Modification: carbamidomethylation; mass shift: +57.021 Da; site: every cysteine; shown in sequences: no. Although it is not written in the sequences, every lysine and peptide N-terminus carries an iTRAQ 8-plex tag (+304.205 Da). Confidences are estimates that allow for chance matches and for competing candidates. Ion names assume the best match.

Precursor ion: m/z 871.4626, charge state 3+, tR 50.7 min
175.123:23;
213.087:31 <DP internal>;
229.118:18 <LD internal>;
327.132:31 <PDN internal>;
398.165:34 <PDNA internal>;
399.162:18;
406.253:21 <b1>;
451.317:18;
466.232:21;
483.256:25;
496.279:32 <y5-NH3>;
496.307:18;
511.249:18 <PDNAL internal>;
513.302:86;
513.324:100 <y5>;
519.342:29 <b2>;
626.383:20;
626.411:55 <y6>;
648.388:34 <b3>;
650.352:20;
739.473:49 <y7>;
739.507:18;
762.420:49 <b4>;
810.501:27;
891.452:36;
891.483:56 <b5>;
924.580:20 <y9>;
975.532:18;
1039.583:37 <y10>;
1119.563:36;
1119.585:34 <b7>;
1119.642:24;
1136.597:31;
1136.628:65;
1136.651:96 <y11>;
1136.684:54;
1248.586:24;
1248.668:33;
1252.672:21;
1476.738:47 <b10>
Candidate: TLENELDELDPDNALLPAGLR (prob. 0.99)
Formula: C106[13C]7H186N29[15N]O40
Theoretical neutral mass: 2611.3648 Da
Protein: Tropomodulin 1 (TMOD1, A0ABI7WQX6)
Taxon: Felis catus
Neutral mass: 2611.366 Da

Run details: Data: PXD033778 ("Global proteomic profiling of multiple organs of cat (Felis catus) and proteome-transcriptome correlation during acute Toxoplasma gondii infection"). The analysed material came from Felis catus. Recorded for this sample: time: 7 days post-infection. The peptides result from digestion with trypsin. Instrument: TripleTOF 5600.